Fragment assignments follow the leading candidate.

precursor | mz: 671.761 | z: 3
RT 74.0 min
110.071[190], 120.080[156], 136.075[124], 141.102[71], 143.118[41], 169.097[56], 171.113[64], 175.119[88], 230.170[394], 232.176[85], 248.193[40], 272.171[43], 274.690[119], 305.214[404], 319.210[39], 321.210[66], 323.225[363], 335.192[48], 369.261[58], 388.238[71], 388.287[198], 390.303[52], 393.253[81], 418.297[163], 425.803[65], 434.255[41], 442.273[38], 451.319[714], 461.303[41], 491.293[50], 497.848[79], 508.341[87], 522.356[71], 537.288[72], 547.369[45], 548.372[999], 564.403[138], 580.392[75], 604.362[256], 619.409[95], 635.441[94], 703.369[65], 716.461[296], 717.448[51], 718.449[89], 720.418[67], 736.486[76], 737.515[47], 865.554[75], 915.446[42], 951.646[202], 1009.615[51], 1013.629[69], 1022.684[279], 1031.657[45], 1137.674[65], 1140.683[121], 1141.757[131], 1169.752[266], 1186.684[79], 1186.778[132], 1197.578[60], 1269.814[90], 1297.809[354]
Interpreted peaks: 120.080 imm F; 141.102 internal-PA-CO; 169.097 internal-PA; 274.690 y2++; 305.214 tag ion; 369.261 b1++; 425.803 b2++; 451.319 y1; 548.372 y2; 619.409 y3; 716.461 y4; 737.515 b1; 951.646 b3; 1022.684 b4; 1141.757 a5; 1169.752 b5; 1269.814 a6; 1297.809 b6
Match: [TMTpro]-K[TMTpro]LTAFQPAPK[TMTpro]
Est. probability: 99%
Mods: a TMTpro tag on the N-terminus, a TMTpro tag on K1 and a TMTpro tag on K10
Molecular formula: C76[13C]21H160N16[15N]6O22
Intensity explained: 50%
Backbone bonds with an ion: 9 of 9
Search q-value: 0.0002
Organism: Mus musculus

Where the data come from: This one is from Mus musculus. Recorded for this sample: material: chondrocytes; extract: total protein (unenriched); fraction: 01. Enzymatic digestion was performed using trypsin. Data were collected on Orbitrap Fusion Lumos.